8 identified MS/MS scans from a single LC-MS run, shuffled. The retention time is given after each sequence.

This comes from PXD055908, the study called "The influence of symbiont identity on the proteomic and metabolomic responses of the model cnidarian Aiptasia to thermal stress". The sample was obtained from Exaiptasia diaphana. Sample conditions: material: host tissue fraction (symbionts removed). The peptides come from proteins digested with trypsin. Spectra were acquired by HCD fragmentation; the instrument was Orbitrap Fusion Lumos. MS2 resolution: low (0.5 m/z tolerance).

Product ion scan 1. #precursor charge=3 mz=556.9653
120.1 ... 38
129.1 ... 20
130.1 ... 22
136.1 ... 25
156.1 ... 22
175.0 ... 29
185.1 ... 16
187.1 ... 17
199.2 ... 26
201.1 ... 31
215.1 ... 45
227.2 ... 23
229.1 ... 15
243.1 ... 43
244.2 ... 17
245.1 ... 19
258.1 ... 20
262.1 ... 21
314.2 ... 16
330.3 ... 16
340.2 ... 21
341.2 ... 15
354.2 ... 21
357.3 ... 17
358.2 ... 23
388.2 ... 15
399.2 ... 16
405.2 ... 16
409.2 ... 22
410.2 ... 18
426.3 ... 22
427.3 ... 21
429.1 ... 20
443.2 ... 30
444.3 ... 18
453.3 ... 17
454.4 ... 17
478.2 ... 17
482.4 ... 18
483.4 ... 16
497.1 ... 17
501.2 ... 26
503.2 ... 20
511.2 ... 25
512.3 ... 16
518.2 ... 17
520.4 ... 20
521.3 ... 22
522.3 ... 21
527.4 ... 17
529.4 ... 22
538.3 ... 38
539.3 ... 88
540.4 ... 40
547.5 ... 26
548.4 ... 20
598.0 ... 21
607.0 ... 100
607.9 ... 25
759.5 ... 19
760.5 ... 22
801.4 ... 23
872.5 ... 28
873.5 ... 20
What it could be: {"LEDVPEILKEFLSH": "almost certain, 99%"}
Ion assignments:
| m/z | ion |
|---|---|
| 120.1 | imm. F |
| 156.1 | y1 |
| 215.1 | a2 |
| 243.1 | y2 or b2 |
| 340.2 | b3-H2O |
| 358.2 | b3 |
| 503.2 | y4 |
| 607.0 | y10(2+) |
| 760.5 | y6 |
RT: 77.4 min

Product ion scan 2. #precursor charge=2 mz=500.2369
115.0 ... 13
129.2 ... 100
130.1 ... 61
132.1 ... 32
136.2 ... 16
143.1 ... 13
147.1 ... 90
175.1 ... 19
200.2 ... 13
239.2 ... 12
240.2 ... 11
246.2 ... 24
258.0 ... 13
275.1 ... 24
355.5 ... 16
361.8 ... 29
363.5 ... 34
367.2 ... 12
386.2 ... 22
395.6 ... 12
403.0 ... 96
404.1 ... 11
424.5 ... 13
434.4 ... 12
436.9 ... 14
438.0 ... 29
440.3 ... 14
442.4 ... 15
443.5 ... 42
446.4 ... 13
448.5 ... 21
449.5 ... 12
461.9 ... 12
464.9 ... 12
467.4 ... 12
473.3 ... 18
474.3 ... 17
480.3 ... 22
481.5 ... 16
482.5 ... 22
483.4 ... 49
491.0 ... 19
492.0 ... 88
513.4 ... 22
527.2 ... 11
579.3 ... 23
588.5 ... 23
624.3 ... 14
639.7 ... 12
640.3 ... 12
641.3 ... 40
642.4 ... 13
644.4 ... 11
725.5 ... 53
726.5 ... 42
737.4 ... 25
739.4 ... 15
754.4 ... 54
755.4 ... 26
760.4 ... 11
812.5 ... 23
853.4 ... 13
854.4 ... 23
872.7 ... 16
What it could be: {"NC(cam)HDNLVK": "almost certain, 99%"}
Ion assignments:
| m/z | ion |
|---|---|
| 129.2 | y1-H2O |
| 147.1 | y1 |
| 246.2 | y2 |
| 258.0 | b2-NH3 |
| 275.1 | b2 |
| 363.5 | y6(2+) |
| 443.5 | y7(2+) |
| 473.3 | y4 |
| 527.2 | b4 |
| 588.5 | y5 |
| 641.3 | b5 |
| 642.4 | b5 M+1 |
| 725.5 | y6 |
| 754.4 | b6 |
| 755.4 | b6 M+1 |
| 853.4 | b7 |
RT: 11.1 min

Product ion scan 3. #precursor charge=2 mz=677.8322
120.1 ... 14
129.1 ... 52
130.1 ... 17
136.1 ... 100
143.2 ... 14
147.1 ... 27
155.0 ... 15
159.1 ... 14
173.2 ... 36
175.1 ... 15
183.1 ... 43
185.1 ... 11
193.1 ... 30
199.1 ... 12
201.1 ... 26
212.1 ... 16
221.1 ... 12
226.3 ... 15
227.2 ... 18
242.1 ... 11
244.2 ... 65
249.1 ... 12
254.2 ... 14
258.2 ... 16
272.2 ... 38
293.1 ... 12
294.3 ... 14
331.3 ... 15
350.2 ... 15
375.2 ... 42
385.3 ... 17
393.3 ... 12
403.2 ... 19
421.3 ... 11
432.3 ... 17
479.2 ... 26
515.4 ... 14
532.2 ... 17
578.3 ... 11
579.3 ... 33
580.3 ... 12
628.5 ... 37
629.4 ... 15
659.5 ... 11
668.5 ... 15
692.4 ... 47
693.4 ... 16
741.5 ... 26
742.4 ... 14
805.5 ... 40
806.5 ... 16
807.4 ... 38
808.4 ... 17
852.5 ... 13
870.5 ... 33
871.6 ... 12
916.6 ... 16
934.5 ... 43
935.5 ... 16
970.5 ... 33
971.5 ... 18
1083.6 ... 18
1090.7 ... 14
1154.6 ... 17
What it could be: {"EAGYEIIM(ox)TSPK": "almost certain, 99%"}
Ion assignments:
| m/z | ion |
|---|---|
| 129.1 | y1-H2O |
| 136.1 | imm. Y |
| 147.1 | y1 |
| 173.2 | a2 |
| 183.1 | b2-H2O |
| 201.1 | b2 |
| 226.3 | y2-H2O |
| 227.2 | y2-NH3 |
| 244.2 | y2 |
| 258.2 | b3 |
| 331.3 | y3 |
| 393.3 | a4 |
| 403.2 | b4-H2O |
| 421.3 | b4 |
| 432.3 | y4 |
| 532.2 | b5-H2O |
| 579.3 | y5 |
| 580.3 | y5 M+1 |
| 692.4 | y6 |
| 693.4 | y6 M+1 |
| 805.5 | y7 |
| 806.5 | y7 M+1 |
| 934.5 | y8 |
| 935.5 | y8 M+1 |
| 1083.6 | a10 |
| 1154.6 | y10 |
RT: 34.5 min

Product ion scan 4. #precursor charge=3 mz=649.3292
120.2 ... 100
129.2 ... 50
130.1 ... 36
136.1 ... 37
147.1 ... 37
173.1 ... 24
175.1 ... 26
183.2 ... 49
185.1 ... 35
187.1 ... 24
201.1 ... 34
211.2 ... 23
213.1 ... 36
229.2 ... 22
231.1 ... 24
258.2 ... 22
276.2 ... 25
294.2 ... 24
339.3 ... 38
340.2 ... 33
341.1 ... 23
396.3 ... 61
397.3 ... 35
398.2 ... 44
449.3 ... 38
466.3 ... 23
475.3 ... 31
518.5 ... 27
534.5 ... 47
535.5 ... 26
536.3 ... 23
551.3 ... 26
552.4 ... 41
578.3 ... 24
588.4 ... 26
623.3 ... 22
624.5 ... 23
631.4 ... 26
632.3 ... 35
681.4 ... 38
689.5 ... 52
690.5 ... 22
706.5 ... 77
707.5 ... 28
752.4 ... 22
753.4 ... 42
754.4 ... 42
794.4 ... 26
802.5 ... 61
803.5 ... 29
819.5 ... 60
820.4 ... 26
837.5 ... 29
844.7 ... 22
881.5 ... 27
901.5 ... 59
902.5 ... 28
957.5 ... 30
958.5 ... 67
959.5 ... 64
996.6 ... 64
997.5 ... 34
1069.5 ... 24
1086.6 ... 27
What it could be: {"EESLHQIIDSLEYLEK": "almost certain, 99%"}
Ion assignments:
| m/z | ion |
|---|---|
| 129.2 | y1-H2O |
| 136.1 | imm. Y |
| 147.1 | y1 |
| 231.1 | a2 |
| 258.2 | y2-H2O |
| 276.2 | y2 |
| 534.5 | y13(3+) |
| 552.4 | y4 |
| 578.3 | b5-H2O |
| 624.5 | b11-H2O(2+) |
| 681.4 | y5 |
| 794.4 | y6 |
| 837.5 | b7 |
| 844.7 | y14(2+) |
| 881.5 | y7 |
| 996.6 | y8 |
| 997.5 | y8 M+1 |
RT: 68.6 min

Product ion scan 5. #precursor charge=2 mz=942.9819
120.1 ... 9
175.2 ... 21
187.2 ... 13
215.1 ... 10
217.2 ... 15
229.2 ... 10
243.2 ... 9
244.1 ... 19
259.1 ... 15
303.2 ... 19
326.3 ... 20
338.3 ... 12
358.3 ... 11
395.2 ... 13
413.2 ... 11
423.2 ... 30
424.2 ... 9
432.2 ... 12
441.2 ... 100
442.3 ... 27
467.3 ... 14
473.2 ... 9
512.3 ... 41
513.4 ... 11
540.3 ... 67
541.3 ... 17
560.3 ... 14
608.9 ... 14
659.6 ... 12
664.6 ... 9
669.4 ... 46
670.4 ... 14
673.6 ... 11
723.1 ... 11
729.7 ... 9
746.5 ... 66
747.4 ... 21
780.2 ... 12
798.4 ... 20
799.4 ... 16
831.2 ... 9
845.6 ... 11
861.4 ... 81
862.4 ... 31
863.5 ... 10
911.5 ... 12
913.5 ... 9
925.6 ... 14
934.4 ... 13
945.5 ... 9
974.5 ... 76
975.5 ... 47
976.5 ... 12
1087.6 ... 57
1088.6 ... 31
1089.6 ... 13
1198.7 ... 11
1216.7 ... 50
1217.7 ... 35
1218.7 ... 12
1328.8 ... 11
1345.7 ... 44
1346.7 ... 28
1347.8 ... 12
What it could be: {"(pyro)-QLTDVEELLDSVQEKR": "almost certain, 99%"}
Ion assignments:
| m/z | ion |
|---|---|
| 175.2 | y1 |
| 303.2 | y2 |
| 326.3 | b3 |
| 413.2 | a4 |
| 423.2 | b4-H2O |
| 432.2 | y3 |
| 441.2 | b4 |
| 442.3 | b4 M+1 |
| 512.3 | a5 |
| 540.3 | b5 |
| 541.3 | b5 M+1 |
| 560.3 | y4 |
| 608.9 | y10(2+) |
| 659.6 | y5 |
| 669.4 | b6 |
| 670.4 | b6 M+1 |
| 673.6 | y11(2+) |
| 723.1 | y12(2+) |
| 746.5 | y6 |
| 747.4 | y6 M+1 |
| 798.4 | b7 |
| 831.2 | y14(2+) |
| 861.4 | y7 |
| 862.4 | y7 M+1 |
| 911.5 | b8 |
| 974.5 | y8 |
| 975.5 | y8 M+1 |
| 1087.6 | y9 |
| 1088.6 | y9 M+1 |
| 1198.7 | y10-H2O |
| 1216.7 | y10 |
| 1217.7 | y10 M+1 |
| 1345.7 | y11 |
| 1346.7 | y11 M+1 |
RT: 76.7 min

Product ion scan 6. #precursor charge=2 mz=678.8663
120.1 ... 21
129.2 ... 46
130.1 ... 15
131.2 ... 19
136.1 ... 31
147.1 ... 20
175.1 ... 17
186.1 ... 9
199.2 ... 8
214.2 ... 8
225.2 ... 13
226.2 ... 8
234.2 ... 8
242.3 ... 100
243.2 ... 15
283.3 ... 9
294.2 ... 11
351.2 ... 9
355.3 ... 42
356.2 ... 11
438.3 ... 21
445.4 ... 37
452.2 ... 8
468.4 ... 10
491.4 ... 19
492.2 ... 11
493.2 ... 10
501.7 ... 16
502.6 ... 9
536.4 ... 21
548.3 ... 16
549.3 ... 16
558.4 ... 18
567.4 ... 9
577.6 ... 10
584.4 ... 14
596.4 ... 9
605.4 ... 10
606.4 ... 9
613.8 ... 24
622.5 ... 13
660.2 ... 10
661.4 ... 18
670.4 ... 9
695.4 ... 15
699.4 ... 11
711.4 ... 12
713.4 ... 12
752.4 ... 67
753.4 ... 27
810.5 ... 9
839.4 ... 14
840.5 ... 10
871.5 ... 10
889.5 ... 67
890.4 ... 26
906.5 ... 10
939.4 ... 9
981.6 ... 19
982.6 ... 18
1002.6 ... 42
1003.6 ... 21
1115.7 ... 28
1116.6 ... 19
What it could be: {"IQILHGGAESGFK": "almost certain, 99%"}
Ion assignments:
| m/z | ion |
|---|---|
| 120.1 | imm. F |
| 129.2 | y1-H2O |
| 147.1 | y1 |
| 214.2 | a2 |
| 225.2 | b2-NH3 |
| 242.3 | b2 |
| 294.2 | y2 |
| 351.2 | y3 |
| 355.3 | b3 |
| 356.2 | b3 M+1 |
| 438.3 | y4 |
| 445.4 | y9(2+) |
| 468.4 | b4 |
| 549.3 | y5-H2O or y11-H2O(2+) |
| 558.4 | y11(2+) |
| 567.4 | y5 |
| 605.4 | b5 |
| 622.5 | y12(2+) |
| 695.4 | y7 |
| 752.4 | y8 |
| 753.4 | y8 M+1 |
| 871.5 | y9-H2O |
| 889.5 | y9 |
| 890.4 | y9 M+1 |
| 1002.6 | y10 |
| 1003.6 | y10 M+1 |
| 1115.7 | y11 |
| 1116.6 | y11 M+1 |
RT: 29.4 min

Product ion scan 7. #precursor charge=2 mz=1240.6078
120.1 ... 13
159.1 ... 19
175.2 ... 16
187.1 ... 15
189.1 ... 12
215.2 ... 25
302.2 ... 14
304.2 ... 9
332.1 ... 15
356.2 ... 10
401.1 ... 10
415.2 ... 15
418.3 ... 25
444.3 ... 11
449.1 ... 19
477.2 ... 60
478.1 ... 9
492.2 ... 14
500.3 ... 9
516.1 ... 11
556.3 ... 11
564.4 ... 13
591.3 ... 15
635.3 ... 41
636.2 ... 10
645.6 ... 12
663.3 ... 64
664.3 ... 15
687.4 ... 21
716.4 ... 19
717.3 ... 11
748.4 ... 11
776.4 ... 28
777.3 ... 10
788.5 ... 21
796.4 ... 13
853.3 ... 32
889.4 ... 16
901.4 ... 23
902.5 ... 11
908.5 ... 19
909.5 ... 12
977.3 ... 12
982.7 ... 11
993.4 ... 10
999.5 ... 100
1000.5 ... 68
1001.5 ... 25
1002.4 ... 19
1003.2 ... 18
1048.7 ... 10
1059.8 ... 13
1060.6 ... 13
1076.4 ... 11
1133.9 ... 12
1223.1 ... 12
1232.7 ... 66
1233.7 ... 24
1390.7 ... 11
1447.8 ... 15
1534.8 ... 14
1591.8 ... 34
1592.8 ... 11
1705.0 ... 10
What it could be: {"DVFDWIIGSGGTPSFLTGPDKDR": "almost certain, 99%"}
Ion assignments:
| m/z | ion |
|---|---|
| 120.1 | imm. F |
| 159.1 | imm. W |
| 175.2 | y1 |
| 187.1 | a2 |
| 215.2 | b2 |
| 418.3 | y3 |
| 477.2 | b4 |
| 478.1 | b4 M+1 |
| 635.3 | a5 |
| 663.3 | b5 |
| 664.3 | b5 M+1 |
| 687.4 | y6 |
| 748.4 | a6 |
| 776.4 | b6 |
| 777.3 | b6 M+1 |
| 788.5 | y7 |
| 796.4 | y16(2+) |
| 853.3 | y17(2+) |
| 889.4 | b7 |
| 901.4 | y8 |
| 902.5 | y8 M+1 |
| 1048.7 | y9 |
| 1133.9 | y21(2+) |
| 1232.7 | y11 |
| 1233.7 | y11 M+1 |
| 1390.7 | y13 |
| 1447.8 | y14 |
| 1534.8 | y15 |
| 1591.8 | y16 |
| 1592.8 | y16 M+1 |
| 1705.0 | y17 |
RT: 81.2 min

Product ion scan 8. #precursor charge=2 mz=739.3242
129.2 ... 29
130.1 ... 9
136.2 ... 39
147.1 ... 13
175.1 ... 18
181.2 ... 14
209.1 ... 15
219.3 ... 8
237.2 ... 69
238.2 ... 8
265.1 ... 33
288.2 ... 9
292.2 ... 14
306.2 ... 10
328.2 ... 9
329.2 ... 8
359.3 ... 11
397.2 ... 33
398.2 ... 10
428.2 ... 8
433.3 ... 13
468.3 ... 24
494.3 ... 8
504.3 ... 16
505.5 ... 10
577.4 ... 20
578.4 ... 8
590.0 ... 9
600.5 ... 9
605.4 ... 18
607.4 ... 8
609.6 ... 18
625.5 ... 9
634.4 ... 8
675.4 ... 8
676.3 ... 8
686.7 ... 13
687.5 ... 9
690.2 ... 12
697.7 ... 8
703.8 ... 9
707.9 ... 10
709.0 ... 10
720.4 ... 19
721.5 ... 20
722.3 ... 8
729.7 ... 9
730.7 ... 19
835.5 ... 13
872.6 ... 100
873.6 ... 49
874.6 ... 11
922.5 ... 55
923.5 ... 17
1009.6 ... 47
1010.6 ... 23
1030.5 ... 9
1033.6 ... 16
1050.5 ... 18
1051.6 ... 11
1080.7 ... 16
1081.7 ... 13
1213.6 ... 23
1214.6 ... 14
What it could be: {"TYYQSDSEASQAK": "almost certain, 99%"}
Ion assignments:
| m/z | ion |
|---|---|
| 129.2 | y1-H2O |
| 136.2 | imm. Y |
| 147.1 | y1 |
| 237.2 | a2 |
| 265.1 | b2 |
| 328.2 | y3-H2O |
| 428.2 | b3 |
| 433.3 | y4 |
| 504.3 | y5 |
| 607.4 | y11(2+) |
| 720.4 | y7 |
| 835.5 | y8 |
| 922.5 | y9 |
| 923.5 | y9 M+1 |
| 1050.5 | y10 |
| 1051.6 | y10 M+1 |
| 1213.6 | y11 |
| 1214.6 | y11 M+1 |
RT: 15.3 min